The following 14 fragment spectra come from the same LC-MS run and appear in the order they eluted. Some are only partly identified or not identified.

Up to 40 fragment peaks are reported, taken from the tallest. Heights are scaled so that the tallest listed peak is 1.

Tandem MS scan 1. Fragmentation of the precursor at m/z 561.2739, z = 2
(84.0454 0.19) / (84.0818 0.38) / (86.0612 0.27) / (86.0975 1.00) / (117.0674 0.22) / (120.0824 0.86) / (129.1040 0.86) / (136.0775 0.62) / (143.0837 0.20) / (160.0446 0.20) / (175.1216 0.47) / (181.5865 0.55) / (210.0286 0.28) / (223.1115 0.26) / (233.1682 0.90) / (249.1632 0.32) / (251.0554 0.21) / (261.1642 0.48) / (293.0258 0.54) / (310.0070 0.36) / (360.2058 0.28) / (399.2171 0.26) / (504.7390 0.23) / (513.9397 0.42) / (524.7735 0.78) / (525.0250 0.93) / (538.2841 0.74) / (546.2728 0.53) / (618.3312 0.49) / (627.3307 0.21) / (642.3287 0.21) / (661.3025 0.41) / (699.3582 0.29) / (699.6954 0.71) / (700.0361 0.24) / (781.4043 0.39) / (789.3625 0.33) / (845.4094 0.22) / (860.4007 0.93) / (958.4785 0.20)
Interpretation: LYAM(+15.99)LDHSR
P(correct): 99%
Competing matches: none close
What each peak is: 175.1216 y1+; 399.2171 y3+; 627.3307 y5+; 845.4094 y7+; 504.7390 y8++; 860.4007 b7+; 781.4043 y7-CH4SO+; 249.1632 a2+; 86.0975 imm(L/I); 136.0775 imm(Y)

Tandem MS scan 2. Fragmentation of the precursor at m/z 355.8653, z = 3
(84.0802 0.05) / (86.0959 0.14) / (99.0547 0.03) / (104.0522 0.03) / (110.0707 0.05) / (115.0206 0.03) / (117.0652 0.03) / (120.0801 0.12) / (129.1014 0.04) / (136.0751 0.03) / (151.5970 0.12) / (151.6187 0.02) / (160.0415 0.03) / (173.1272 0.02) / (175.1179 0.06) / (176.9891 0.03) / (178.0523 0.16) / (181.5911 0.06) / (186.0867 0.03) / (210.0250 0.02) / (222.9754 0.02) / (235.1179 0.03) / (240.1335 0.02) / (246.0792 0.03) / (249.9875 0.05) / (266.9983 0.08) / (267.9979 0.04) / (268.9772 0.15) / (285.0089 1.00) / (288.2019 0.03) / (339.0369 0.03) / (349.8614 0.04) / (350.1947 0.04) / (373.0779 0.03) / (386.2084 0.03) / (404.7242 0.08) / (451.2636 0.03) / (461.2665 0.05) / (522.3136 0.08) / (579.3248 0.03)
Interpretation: GSLANTPHLR
P(correct): 80%
Competing matches: other [20%]
What each peak is: 175.1179 y1+; 288.2019 y2+; 522.3136 y4+; 404.7242 y7++; 461.2665 y8++; 240.1335 b3-H2O+; 117.0652 a2+; 349.8614 precursor-H2O+++; 86.0959 imm(L/I); 110.0707 imm(H); 350.1947 precursor-H2O+++ iso1

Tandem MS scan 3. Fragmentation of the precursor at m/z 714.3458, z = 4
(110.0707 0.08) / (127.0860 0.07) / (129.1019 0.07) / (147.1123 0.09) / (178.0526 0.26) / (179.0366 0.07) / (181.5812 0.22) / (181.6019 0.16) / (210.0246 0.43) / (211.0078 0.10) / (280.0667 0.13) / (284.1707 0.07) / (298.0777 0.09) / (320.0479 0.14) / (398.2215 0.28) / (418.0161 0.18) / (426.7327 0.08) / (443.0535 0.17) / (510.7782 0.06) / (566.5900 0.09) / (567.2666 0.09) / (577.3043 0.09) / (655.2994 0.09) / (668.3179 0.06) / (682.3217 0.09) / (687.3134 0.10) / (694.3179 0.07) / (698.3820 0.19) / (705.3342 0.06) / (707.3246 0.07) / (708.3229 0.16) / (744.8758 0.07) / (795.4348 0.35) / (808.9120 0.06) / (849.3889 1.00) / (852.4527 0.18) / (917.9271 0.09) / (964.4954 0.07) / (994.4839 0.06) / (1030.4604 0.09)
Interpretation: GAP(+15.99)GEKGEGGP(+15.99)P(+15.99)GVAGPP(+15.99)GGSGPAGPP(+15.99)GPQGVK
P(correct): 30%
Competing matches: other [70%]
What each peak is: 147.1123 y1+; 698.3820 y7+; 795.4348 y8+; 398.2215 y8++; 852.4527 y9+; 426.7327 y9++; 510.7782 y11++; 744.8758 y17++; 808.9120 y19++; 655.2994 b15++; 917.9271 b22++; 1030.4604 b25++; 129.1019 y1-H2O+

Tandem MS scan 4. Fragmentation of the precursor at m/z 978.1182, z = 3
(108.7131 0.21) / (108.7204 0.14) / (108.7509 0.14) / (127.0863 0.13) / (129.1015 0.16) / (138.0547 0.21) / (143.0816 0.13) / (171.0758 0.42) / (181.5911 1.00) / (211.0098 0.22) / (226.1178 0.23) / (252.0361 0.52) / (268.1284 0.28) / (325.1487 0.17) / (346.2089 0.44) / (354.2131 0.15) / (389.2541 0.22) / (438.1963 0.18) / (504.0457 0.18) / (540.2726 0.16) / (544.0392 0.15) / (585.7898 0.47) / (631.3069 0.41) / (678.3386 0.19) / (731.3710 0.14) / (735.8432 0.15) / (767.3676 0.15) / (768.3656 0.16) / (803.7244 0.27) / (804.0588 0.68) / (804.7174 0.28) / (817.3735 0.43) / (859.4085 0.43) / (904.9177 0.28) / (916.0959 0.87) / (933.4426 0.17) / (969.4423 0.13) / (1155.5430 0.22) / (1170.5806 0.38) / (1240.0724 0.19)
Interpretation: GEP(+15.99)GPP(+15.99)GPAGFAGPP(+15.99)GADGQPGAKGEP(+15.99)GDAGAK
P(correct): 30%
Competing matches: other [70%]
What each peak is: 346.2089 y4+; 631.3069 y7+; 817.3735 y9+; 1170.5806 y13+; 585.7898 y13++; 678.3386 y15++; 735.8432 y16++; 904.9177 y20++; 933.4426 y21++; 1240.0724 y28++; 916.0959 y31+++; 129.1015 y1-H2O+; 226.1178 internal-GPA; 268.1284 internal-P(+15.99)GP; 325.1487 internal-GPP(+15.99)G; 354.2131 internal-PGAK; 438.1963 internal-P(+15.99)GPP(+15.99)G

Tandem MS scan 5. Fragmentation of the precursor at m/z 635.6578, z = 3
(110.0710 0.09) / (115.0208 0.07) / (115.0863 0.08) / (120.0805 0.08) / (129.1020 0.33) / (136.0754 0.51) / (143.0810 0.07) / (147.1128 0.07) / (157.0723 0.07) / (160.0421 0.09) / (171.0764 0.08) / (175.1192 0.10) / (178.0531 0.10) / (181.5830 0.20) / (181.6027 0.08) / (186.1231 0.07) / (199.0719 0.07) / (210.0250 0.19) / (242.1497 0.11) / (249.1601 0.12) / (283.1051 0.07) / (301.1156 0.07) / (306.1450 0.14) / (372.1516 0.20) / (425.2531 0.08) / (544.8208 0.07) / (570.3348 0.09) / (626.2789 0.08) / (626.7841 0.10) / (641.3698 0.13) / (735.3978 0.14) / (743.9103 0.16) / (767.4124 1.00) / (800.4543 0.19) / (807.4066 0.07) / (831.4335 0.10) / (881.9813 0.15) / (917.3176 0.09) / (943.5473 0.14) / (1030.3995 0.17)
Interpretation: GDAGAP(+15.99)GERGPP(+15.99)GLAGAPGLR
P(correct): 35%
Competing matches: other [65%]
What each peak is: 175.1192 y1+; 570.3348 y6+; 641.3698 y7+; 767.4124 y16++; 831.4335 y18++; 301.1156 b4+; 372.1516 b5+; 425.2531 y4-NH3+; 283.1051 b4-H2O+; 242.1497 internal-GLA

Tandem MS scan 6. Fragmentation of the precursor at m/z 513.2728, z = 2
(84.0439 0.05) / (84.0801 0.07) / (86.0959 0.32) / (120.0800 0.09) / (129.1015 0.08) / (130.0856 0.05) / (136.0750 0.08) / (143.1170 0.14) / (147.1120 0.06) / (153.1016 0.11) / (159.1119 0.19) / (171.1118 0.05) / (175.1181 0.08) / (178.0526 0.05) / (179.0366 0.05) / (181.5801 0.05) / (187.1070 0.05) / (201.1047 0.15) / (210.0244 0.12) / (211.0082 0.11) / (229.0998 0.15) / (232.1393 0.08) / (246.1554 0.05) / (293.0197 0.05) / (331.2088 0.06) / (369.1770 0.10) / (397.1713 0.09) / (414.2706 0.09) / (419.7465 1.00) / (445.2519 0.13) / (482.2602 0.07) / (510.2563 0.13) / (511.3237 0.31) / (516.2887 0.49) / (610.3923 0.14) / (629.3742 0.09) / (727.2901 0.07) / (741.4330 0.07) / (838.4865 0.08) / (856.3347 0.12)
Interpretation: EGD(-18.01)LIAAQAR
P(correct): 65%
Competing matches: E(-18.01)GDLIAAQAR [20%]; other [15%]
What each peak is (top candidate): 175.1181 y1+; 246.1554 y2+; 445.2519 y4+; 516.2887 y5+; 629.3742 y6+; 397.1713 b4+; 510.2563 b5+; 369.1770 a4+; 482.2602 a5+; 84.0439 imm(E-H2O); 86.0959 imm(L/I)

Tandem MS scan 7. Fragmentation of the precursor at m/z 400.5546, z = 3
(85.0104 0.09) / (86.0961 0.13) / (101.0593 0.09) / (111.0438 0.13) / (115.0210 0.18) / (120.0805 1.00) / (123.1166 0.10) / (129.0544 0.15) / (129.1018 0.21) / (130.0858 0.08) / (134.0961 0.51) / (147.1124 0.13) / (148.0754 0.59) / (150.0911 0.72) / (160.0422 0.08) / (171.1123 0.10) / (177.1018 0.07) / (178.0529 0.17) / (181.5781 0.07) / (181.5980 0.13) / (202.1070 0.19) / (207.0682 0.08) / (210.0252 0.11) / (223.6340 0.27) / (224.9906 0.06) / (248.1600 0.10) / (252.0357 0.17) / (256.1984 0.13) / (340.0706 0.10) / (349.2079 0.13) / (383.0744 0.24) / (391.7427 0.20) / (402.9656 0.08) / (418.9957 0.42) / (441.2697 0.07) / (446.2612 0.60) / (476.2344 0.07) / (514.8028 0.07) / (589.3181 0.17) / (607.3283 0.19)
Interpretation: FKMLSFGVSAL
P(correct): 55%
Competing matches: other [45%]
What each peak is: 446.2612 y5+; 607.3283 b5+; 589.3181 b5-H2O+; 86.0961 imm(L/I); 120.0805 imm(F)

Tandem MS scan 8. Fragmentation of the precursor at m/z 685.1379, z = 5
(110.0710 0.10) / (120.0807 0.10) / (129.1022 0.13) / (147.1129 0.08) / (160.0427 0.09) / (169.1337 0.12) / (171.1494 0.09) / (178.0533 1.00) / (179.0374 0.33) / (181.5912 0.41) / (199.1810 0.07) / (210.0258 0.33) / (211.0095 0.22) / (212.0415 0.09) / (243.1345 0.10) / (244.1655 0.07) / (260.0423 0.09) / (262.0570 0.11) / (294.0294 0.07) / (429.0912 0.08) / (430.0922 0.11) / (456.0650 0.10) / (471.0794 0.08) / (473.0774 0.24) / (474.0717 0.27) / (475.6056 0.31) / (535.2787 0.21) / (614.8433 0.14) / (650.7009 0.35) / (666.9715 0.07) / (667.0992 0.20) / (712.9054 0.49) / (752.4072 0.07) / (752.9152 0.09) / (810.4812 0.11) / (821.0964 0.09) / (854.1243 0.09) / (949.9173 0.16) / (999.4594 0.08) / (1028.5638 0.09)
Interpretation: no confident match

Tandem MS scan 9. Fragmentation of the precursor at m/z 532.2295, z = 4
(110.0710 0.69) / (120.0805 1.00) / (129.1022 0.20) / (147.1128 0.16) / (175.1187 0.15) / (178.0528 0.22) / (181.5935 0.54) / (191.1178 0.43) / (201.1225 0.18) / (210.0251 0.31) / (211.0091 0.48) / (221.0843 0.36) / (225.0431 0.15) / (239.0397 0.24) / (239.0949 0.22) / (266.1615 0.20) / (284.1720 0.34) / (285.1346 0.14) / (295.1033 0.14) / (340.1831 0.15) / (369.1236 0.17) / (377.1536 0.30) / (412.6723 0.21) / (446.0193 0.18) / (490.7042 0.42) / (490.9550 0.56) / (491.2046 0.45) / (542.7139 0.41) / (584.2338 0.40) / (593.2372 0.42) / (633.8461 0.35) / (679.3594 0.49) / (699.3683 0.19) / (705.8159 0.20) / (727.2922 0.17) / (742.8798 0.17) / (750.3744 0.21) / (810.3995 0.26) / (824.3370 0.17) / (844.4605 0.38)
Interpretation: (+43.01)-PSQMEHAMETMMFTFHK
P(correct): 45%
Competing matches: other [55%]
What each peak is: 147.1128 y1+; 284.1720 y2+; 679.3594 y5+; 340.1831 y5++; 810.3995 y6+; 377.1536 b6++; 824.3370 b7+; 412.6723 b7++; 542.7139 b9++; 593.2372 b10++; 129.1022 y1-H2O+; 266.1615 y2-H2O+; 584.2338 b10-H2O++; 285.1346 internal-FH; 110.0710 imm(H); 120.0805 imm(F)

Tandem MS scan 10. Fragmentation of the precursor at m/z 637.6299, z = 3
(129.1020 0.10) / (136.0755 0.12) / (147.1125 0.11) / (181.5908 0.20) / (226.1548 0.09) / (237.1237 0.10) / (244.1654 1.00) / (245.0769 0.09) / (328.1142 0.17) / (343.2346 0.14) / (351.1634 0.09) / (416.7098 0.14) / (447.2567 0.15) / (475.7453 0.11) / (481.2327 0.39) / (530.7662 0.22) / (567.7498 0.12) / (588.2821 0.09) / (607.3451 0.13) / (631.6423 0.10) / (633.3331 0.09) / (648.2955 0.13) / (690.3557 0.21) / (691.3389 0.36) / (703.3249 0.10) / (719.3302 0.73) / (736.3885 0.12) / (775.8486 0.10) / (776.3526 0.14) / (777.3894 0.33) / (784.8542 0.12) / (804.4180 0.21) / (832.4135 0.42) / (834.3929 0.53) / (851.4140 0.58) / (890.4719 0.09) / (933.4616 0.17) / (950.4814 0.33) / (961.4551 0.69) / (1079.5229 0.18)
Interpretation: QDAKAC(+57.02)AEM(+15.99)ISTWVER
P(correct): 65%
Competing matches: other [35%]
What each peak is: 690.3557 y5+; 777.3894 y6+; 890.4719 y7+; 834.3929 y14++; 567.7498 b10++

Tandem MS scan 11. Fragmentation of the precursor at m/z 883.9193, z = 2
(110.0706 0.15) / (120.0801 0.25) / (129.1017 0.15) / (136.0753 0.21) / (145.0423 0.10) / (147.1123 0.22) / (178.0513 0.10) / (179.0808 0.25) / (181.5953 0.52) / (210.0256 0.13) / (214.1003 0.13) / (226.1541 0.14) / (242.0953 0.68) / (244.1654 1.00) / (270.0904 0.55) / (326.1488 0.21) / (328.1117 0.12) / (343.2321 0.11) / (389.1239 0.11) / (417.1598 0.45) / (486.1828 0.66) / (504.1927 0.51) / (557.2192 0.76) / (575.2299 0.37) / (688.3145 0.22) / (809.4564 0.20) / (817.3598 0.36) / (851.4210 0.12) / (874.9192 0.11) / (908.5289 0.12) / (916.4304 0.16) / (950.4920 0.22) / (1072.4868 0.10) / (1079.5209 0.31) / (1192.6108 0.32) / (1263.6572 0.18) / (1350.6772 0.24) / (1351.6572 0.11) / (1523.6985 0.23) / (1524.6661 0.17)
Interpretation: DTEASHLAPN(+0.98)HTTFPK
P(correct): 40%
Competing matches: other [60%]
What each peak is: 147.1123 y1+; 244.1654 y2+; 1263.6572 y11+; 1350.6772 y12+; 417.1598 b4+; 504.1927 b5+; 129.1017 y1-H2O+; 226.1541 y2-H2O+; 328.1117 b3-H2O+; 486.1828 b5-H2O+; 874.9192 precursor-H2O++; 110.0706 imm(H); 120.0801 imm(F)

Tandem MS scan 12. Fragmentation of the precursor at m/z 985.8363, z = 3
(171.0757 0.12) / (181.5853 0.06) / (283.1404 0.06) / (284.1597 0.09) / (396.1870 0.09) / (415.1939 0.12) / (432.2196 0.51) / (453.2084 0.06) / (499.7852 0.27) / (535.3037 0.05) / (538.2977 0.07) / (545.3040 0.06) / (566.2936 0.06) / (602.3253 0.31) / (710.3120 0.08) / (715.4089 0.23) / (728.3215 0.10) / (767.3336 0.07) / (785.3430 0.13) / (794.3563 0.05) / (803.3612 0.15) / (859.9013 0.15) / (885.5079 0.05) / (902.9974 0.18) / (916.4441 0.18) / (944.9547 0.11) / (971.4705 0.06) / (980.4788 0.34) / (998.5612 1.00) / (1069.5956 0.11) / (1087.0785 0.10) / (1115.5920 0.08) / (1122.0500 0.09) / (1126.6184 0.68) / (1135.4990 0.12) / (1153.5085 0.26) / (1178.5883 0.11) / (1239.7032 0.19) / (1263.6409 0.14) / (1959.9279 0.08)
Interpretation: TENPGDASDLQGRQLLAGLDKVASDLDR at M+1
P(correct): 45%
Competing matches: other [55%]
What each peak is: 566.2936 y10++; 885.5079 y16++; 1126.6184 y21-H2O++

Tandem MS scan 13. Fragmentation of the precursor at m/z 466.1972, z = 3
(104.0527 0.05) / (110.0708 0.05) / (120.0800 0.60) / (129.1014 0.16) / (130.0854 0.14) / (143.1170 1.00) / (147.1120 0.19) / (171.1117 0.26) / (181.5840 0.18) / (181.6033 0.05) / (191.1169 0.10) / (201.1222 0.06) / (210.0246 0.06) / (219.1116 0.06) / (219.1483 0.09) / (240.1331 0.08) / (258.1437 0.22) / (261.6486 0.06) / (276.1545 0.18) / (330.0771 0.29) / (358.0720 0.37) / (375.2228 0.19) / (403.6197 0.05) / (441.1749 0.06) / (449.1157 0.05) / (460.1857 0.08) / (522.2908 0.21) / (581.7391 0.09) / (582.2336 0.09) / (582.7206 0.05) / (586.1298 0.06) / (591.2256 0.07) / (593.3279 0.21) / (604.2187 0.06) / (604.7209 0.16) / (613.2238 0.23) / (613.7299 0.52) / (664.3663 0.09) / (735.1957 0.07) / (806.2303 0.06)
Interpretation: AVM(+15.99)DDFAAFVEK + a calcium ion in place of two protons (+37.947 Da) (site open)
P(correct): 90%
Competing matches: none close
What each peak is: 147.1120 y1+; 276.1545 y2+; 375.2228 y3+; 522.2908 y4+; 261.6486 y4++; 593.3279 y5+; 664.3663 y6+; 171.1117 b2+; 129.1014 y1-H2O+; 130.0854 y1-NH3+; 258.1437 y2-H2O+; 143.1170 a2+; 191.1169 internal-FA-CO; 219.1116 internal-FA; 104.0527 imm(M); 120.0800 imm(F)

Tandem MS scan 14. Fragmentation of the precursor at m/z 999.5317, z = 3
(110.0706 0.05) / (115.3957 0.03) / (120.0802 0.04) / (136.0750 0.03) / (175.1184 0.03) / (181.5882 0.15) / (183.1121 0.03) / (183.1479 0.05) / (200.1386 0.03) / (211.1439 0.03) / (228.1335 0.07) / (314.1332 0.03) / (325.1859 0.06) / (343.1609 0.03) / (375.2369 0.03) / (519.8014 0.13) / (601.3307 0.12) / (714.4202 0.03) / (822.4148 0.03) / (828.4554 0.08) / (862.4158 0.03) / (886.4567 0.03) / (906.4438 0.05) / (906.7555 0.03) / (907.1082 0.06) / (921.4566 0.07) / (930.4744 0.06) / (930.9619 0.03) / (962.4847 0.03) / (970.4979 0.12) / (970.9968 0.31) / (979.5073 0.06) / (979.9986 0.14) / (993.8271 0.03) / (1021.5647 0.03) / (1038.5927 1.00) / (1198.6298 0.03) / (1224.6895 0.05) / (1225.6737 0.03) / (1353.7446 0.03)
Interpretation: LNN(+0.98)LTFLYLDHNALESVPLNLPESLR
P(correct): 80%
Competing matches: other [20%]
What each peak is: 175.1184 y1+; 375.2369 y3+; 601.3307 y5+; 714.4202 y6+; 828.4554 y7+; 1038.5927 y9+; 519.8014 y9++; 1224.6895 y11+; 1353.7446 y12+; 228.1335 b2+; 343.1609 b3+; 822.4148 b14++; 930.4744 b16++; 979.9986 b17++; 1198.6298 b21++; 1021.5647 y9-NH3+; 886.4567 y16-NH3++; 962.4847 b8-H2O+; 921.4566 b16-H2O++; 970.9968 b17-H2O++; 200.1386 a2+; 183.1479 internal-PL-CO; 211.1439 internal-PL; 314.1332 internal-PES; 325.1859 internal-PLN; 110.0706 imm(H); 120.0802 imm(F); 136.0750 imm(Y)

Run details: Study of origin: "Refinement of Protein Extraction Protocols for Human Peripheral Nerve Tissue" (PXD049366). Taxonomy: Homo sapiens. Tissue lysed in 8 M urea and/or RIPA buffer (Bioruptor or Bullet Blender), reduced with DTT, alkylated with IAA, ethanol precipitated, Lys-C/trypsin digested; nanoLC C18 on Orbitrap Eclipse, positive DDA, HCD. Recorded for this sample: material: sural nerve tissue, fresh frozen; extract: RIPA buffer then 8 M urea, Bullet Blender; dose: 600 µg tissue. The digestion used trypsin. The instrument was Orbitrap Eclipse, and the fragmentation method was HCD.